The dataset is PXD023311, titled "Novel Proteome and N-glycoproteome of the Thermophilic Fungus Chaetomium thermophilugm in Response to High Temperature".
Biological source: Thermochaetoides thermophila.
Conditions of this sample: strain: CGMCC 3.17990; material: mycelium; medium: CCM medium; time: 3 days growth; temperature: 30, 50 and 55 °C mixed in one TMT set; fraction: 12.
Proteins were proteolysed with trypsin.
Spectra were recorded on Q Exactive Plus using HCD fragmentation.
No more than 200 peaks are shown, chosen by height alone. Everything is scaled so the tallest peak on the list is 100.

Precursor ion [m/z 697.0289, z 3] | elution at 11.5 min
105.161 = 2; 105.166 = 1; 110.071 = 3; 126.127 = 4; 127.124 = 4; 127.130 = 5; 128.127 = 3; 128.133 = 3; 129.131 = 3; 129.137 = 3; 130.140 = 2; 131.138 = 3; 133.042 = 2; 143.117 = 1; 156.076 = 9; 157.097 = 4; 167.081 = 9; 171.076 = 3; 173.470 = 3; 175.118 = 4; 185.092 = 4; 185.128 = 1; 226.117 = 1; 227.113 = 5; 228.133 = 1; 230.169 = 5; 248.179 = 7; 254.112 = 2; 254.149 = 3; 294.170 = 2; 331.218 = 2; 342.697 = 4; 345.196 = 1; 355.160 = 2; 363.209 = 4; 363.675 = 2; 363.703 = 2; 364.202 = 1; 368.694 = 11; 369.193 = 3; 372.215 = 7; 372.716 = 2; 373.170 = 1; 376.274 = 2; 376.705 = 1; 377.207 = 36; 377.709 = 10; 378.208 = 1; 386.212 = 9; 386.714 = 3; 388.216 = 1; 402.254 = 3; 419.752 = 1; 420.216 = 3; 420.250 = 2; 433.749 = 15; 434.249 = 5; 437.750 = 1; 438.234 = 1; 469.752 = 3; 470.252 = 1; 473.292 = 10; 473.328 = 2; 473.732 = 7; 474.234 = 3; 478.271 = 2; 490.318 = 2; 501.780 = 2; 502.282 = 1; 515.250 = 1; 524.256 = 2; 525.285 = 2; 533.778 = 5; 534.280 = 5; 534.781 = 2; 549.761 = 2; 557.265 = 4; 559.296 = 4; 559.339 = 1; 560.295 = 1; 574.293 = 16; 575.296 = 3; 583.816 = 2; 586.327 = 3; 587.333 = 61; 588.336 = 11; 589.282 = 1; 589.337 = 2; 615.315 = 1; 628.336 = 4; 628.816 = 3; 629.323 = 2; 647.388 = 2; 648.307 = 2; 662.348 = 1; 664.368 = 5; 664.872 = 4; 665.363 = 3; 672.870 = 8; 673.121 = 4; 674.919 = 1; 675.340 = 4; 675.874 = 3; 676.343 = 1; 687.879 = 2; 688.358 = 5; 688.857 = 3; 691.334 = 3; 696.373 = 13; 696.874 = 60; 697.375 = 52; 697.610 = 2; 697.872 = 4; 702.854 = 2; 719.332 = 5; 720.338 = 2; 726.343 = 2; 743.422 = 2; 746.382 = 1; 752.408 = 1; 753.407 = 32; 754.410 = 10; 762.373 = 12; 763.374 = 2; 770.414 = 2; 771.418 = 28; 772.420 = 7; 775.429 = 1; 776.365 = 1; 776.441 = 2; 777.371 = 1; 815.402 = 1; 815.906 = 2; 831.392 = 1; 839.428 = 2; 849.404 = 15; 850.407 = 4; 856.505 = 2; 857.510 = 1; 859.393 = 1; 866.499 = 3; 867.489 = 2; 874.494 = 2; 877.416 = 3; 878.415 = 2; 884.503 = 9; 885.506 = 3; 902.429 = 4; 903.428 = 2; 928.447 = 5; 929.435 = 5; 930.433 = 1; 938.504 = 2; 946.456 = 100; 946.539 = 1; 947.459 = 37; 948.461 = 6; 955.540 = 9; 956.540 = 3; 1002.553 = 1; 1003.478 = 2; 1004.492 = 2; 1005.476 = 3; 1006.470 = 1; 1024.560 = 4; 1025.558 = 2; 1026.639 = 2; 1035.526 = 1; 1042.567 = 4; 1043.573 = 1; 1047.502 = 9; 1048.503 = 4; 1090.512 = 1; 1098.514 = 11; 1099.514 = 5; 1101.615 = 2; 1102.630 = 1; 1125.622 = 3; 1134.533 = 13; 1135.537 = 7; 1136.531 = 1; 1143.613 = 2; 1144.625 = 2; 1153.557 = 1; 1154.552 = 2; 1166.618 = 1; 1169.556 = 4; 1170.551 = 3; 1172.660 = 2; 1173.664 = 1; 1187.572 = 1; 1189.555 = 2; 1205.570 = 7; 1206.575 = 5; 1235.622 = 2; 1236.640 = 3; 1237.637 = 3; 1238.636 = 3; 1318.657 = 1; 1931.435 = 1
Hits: {"(+229.16)-TAANPSLASTPSSTPTNSR": "almost certain, 99%"}
Molecular formula: C83[13C]4H146N25[15N]O33
Calculated monoisotopic mass: 2088.0650 Da
Explained intensity: 52%
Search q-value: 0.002
Organism: Chaetomium thermophilum
Neutral mass: 2088.065 Da
Order not shown by the fragments: P5-S6, P15-S18
Peak assignments:
- reporter, 126.127
- reporter, 127.124
- reporter, 127.130
- reporter, 128.127
- reporter, 128.133
- reporter, 129.131
- reporter, 129.137
- reporter, 130.140
- reporter, 131.138
- int PS-28, 157.097
- int PS-18, 167.081
- y1, 175.118
- int PS, 185.092
- int LA, 185.128
- cleaved tag, 230.169
- b1, 331.218
- int STPS, 373.170
- b2, 402.254
- b3, 473.292
- y9(2+), 473.732
- y9(2+) 13C, 474.234
- y10-18(2+), 515.250
- y10(2+), 524.256
- y5-17, 557.265
- a4, 559.339
- y5, 574.293
- y5 13C, 575.296
- b4, 587.333
- b4 13C, 588.336
- b4 13C2, 589.337
- y6, 675.340
- y6 13C, 676.343
- a6, 743.422
- b6-18, 753.407
- b6-18 13C, 754.410
- y7, 762.373
- y7 13C, 763.374
- b6, 771.418
- b6 13C, 772.420
- y8-18, 831.392
- y8, 849.404
- y8 13C, 850.407
- a7, 856.505
- a7 13C, 857.510
- b7-18, 866.499
- b7, 884.503
- b7 13C, 885.506
- y9-18, 928.447
- y9-17, 929.435
- y9-17 13C, 930.433
- b8-17, 938.504
- y9, 946.456
- y9 13C, 947.459
- y9 13C2, 948.461
- b8, 955.540
- b8 13C, 956.540
- b9-18, 1024.560
- b9-18 13C, 1025.558
- b9, 1042.567
- b9 13C, 1043.573
- y10, 1047.502
- y10 13C, 1048.503
- y11, 1134.533
- y11 13C, 1135.537
- y11 13C2, 1136.531
- b10, 1143.613
- b10 13C, 1144.625
- y12-18, 1187.572
- y12, 1205.570
- y12 13C, 1206.575
- y13, 1318.657